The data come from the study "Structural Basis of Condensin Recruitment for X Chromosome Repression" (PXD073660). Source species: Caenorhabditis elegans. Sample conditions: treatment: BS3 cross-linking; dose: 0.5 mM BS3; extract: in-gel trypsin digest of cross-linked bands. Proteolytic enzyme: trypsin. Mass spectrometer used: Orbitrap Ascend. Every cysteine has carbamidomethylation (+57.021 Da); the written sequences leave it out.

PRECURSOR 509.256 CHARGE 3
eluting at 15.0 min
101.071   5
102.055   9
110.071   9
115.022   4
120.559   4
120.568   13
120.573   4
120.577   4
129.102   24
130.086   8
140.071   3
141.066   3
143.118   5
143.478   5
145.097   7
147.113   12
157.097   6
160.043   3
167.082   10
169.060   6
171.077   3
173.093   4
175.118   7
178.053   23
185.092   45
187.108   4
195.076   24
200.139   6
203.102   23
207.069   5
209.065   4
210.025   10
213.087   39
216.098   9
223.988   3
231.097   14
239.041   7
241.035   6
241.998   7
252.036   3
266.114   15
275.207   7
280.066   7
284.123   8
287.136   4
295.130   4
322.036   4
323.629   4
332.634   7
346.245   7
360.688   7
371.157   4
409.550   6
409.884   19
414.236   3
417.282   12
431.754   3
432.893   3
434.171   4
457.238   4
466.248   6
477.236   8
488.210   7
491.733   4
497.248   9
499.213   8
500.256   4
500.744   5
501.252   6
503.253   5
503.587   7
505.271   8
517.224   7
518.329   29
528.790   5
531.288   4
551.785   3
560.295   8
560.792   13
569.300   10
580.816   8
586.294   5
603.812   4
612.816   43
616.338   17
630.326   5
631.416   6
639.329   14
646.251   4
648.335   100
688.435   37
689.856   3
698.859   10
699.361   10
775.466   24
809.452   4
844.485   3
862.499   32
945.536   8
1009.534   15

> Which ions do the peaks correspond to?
{"y(1) +K": 147.113, "y(2) +K": 275.207, "y(3) +A": 346.245, "y(4) +A": 417.282, "y(5) +T": 518.329, "y(6) +I": 631.416, "y(7) +G": 688.435, "y(8) +S": 775.466, "y(9) +S": 862.499, "y(9)++": 431.754, "y(10) +M[+15.9949]": 1009.534, "y(10)++": 505.271, "y(11)++ +Q": 569.300, "y(12)++ +S": 612.816, "y(13)++ +A": 648.335, "y(14)++ +T": 698.859, "b(2) +[+42.0106]-ST": 231.097, "b(5) +ASQ": 517.224, "y(1)-H2O": 129.102, "y(1)-NH3": 130.086, "y(9)-H2O": 844.485, "y(10)-CH4SO": 945.536, "y(11)-H2O++": 560.295, "y(11)-NH3++": 560.792, "y(12)-CH4SO++": 580.816, "y(12)-H2O++": 603.812, "y(13)-CH4SO++": 616.338, "y(13)-H2O++": 639.329, "y(14)-H2O++": 689.856, "b(2)-H2O": 213.087, "b(3)-H2O": 284.123, "b(4)-H2O": 371.157, "b(5)-H2O": 499.213, "b(6)-H2O": 646.251, "a(1)": 102.055, "a(2)": 203.102, "parent-H2O+++": 503.253, "int TA-CO": 145.097, "int TA": 173.093, "int AK": 200.139, "int SQ": 216.098, "int ASQ": 287.136, "int ASQM[+15.9949]": 434.171, "imm(Q)": 101.071, "parent-H2O+++ isotope": 503.587, "y(14)++ isotope": 699.361}

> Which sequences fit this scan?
{"[+42.0106]-STASQM[+15.9949]SSGITAAKK": "85%", "another sequence or form": "15%"}